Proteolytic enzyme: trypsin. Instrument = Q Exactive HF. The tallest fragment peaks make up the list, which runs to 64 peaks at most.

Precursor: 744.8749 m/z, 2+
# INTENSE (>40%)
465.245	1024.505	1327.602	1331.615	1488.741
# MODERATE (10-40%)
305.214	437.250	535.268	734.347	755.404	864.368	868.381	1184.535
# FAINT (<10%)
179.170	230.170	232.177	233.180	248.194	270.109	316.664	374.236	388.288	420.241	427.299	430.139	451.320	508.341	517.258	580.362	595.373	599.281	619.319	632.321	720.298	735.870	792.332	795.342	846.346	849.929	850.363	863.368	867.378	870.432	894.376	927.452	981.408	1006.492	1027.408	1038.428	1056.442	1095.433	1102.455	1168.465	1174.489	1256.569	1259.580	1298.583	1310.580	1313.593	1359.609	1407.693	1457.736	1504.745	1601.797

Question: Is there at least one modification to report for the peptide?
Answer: Yes (a TMTpro tag on the N-terminus, carbamidomethylation on C1, carbamidomethylation on C5 and a TMTpro tag on K8).

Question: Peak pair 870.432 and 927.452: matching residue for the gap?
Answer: Gap of 57.020 observed, consistent with residue mass 57.021 for glycine (G).

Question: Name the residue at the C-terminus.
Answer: Lysine, i.e. K.

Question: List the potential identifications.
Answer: (tmtpro)-C(cam)PGDC(cam)SGK(tmtpro)
Certainty: near certain
Lower-ranked matches: n/a

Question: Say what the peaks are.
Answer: y1 at 451.320; y2 at 508.341; y3 at 595.373; y4 at 755.404; y5 at 870.432; y6 at 927.452; y7 at 1024.505; b1 at 465.245; b3 at 619.319; b4 at 734.347; b5 at 894.376; b6 at 981.408; b7 at 1038.428; y7-H2O at 1006.492; a1 at 437.250; precursor-H2O(2+) at 735.870; precursor at 1488.741; internal PGD at 270.109; internal PGDC(cam) at 430.139; cleaved tag at 305.214